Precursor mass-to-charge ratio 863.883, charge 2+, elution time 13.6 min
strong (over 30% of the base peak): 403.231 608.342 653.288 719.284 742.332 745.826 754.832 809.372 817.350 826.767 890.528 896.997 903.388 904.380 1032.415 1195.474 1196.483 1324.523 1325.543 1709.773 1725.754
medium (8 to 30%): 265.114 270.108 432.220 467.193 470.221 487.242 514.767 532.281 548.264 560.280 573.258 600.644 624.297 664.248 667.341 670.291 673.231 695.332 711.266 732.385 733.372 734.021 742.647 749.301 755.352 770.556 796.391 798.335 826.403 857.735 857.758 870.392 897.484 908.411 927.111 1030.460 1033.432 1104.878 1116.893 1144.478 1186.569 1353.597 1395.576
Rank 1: FALAEYESYSDFER (high)
Explained intensity: 25% | Measured neutral mass: 1725.751 Da
Peak assignments: 403.231 = b4 | 532.281 = b5 | 653.288 = y5 | 667.341 = a6 | 695.332 = b6 | 745.826 = y12-H2O++ | 754.832 = y12++ | 798.335 = y6-H2O | 903.388 = y7 | 1032.415 = y8 | 1195.474 = y9 | 1324.523 = y10 | 1395.576 = y11

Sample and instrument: Enzyme: trypsin.